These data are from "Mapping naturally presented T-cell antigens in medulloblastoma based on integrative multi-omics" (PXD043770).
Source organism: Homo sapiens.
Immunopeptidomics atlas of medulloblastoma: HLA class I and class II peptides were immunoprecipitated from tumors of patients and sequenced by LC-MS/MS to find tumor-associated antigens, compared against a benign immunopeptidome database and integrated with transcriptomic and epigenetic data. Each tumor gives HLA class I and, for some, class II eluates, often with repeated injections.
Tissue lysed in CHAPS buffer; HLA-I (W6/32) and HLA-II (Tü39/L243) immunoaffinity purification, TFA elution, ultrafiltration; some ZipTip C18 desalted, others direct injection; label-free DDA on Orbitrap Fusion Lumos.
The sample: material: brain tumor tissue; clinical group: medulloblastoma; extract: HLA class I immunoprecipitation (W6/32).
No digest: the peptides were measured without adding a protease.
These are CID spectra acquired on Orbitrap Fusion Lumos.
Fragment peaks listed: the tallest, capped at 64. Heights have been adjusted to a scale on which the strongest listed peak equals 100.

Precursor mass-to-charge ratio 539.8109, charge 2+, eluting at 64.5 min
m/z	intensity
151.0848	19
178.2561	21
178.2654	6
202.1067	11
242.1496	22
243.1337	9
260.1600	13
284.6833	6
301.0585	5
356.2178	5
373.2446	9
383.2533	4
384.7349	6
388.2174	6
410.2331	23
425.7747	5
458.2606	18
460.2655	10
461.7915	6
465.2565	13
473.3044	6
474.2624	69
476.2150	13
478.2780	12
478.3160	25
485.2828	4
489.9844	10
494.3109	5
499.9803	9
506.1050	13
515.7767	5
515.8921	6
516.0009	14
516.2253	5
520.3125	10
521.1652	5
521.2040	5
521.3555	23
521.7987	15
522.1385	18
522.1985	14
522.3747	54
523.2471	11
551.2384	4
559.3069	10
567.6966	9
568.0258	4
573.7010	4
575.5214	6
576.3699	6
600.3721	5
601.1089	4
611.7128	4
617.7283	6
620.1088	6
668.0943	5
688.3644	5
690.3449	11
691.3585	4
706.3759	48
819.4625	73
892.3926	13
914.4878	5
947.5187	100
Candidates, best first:
#1 KLSETFLQI (0.99)
Modifications: none; Error: +0.2 ppm; Matched intensity: 48%; Backbone bonds with an ion: 5 of 8; From protein: Rho GTPase-activating protein 7 (DLC1, Q96QB1); Position in protein: 1165-1173; Organism: Homo sapiens; Precursor neutral mass: 1077.607 Da
Fragment matches: 242.1496: y(2)-H2O | 243.1337: y(2)-NH3 | 260.1600: y(2) | 356.2178: y(3)-NH3 | 373.2446: y(3) | 410.2331: b(7)++ | 458.2606: b(4) | 465.2565: b(8)-H2O++ | 474.2624: b(8)++ | 520.3125: y(4) | 559.3069: b(5) | 688.3644: b(6)-H2O | 706.3759: b(6) | 819.4625: b(7) | 947.5187: b(8)